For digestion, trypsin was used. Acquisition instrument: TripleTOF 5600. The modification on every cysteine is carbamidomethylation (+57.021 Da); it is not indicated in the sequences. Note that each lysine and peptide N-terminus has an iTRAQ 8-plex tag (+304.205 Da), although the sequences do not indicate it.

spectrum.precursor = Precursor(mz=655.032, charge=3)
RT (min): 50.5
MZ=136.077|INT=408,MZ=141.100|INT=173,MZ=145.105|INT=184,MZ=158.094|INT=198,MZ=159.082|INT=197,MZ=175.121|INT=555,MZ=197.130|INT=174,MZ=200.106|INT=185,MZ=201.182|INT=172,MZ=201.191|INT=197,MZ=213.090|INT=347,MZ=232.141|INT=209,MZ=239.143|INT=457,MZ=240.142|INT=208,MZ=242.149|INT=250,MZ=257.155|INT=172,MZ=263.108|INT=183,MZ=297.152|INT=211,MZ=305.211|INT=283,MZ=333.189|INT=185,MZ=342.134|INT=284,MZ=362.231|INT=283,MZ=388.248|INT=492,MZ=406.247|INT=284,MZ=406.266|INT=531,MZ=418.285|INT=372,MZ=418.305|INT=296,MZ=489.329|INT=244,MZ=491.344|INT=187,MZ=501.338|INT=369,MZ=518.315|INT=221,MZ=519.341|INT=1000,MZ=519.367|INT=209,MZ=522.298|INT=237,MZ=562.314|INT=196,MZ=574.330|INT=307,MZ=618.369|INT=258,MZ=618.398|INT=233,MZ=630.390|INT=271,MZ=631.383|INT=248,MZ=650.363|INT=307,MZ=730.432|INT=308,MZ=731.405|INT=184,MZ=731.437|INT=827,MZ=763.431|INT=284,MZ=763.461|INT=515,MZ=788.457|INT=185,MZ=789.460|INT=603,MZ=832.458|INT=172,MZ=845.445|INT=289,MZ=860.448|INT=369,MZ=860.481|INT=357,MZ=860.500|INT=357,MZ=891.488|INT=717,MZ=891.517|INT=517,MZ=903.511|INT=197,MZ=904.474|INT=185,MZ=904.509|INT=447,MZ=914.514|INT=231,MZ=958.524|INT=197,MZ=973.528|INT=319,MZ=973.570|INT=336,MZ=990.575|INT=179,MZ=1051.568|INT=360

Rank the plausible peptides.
{"TIPDELVQIQAYIR": 0.99}

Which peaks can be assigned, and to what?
{"Imm-Y": 136.077, "y1-NH3": 158.094, "y1": 175.121, "internal PDE": 342.134, "b1": 406.266, "a2": 491.344, "b2-H2O": 501.338, "b2": 519.341, "y4": 522.298, "y5": 650.363, "b4": 731.437, "y6": 763.461, "b5": 860.481, "y7": 891.517, "y8-NH3": 973.528, "b6": 973.570, "y8": 990.575}

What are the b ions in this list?
b1, b2, b4, b5 and b6.

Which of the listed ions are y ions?
y1, y4, y5, y6, y7 and y8.

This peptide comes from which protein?
Uncharacterized protein (Ahy_B03g062802, A0A444ZVR5), residues 301 to 314.